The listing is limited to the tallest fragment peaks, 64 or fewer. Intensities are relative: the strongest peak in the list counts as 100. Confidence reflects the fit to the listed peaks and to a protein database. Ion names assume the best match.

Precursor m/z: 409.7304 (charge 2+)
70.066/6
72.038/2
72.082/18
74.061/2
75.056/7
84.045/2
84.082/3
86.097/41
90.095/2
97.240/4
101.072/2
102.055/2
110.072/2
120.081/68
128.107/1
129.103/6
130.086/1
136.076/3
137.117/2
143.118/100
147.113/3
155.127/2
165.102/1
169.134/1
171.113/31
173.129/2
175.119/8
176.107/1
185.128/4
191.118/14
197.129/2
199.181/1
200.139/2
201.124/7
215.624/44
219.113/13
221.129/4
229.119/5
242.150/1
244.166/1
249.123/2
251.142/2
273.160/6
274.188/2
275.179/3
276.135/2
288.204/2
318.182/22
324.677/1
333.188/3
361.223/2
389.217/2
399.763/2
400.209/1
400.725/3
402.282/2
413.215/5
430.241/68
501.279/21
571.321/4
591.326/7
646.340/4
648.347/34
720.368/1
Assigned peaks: 175.119 (y1); 333.188 (y3); 430.241 (y4); 215.624 (y4^2); 501.279 (y5); 251.142 (y5^2); 648.347 (y6); 324.677 (y6^2); 171.113 (b2); 318.182 (b3); 389.217 (b4); 413.215 (y4-NH3); 143.118 (a2); 361.223 (a4); 400.725 (precursor-H2O^2); 191.118 (int FA-CO); 219.113 (int FA); 70.066 (Imm-P); 74.061 (Imm-T); 86.097 (Imm-L/I); 120.081 (Imm-F)
Peptide: GIFAPGTR
Confidence: 0.95
Calculated mass: 817.4446 Da
Precursor mass error: +2.0 ppm
Intensity explained: 79%
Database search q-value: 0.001
Observed mass: 817.446 Da
Order not fixed by the main ion series: G1-I2, G6-T7

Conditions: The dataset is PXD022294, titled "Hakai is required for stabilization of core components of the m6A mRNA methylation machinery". The sample derives from Drosophila melanogaster. Recorded for this sample: strain: S2R+; material: cells; silac mix: Hakai knockdown (heavy) vs lacZ control knockdown (light), forward. Protease used: trypsin. Fragmentation was carried out by HCD, with Q Exactive Plus as the instrument.